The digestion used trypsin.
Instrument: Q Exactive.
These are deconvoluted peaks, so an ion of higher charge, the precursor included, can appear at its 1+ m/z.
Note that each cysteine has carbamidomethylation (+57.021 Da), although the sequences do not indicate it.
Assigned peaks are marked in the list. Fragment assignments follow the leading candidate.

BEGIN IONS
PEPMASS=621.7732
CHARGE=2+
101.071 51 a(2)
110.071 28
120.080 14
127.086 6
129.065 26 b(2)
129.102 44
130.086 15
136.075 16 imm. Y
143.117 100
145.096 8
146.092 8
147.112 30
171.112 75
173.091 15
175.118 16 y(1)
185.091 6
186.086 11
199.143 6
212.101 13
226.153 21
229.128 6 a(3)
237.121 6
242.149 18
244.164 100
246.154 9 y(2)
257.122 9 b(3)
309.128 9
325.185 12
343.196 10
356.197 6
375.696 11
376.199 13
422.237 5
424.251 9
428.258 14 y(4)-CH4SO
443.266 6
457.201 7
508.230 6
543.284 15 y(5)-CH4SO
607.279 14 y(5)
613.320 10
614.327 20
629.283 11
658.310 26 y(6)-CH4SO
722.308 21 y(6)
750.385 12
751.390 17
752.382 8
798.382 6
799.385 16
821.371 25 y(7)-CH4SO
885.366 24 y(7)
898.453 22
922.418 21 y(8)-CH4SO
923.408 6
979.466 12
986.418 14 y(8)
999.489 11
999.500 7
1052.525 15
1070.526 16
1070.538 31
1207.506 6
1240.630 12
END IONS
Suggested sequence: AGQTYDDM[+15.9949]VAR
ID confidence: very strong, 99%
Other candidates: -
Mods: oxidation on M8
Molecular formula: C50H79N15O20S
Monoisotopic mass: 1241.5347 Da
Precursor mass error: -2.3 ppm
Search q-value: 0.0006
Neutral mass: 1241.532 Da
Order not shown by the fragments: A1-G2, D7-V9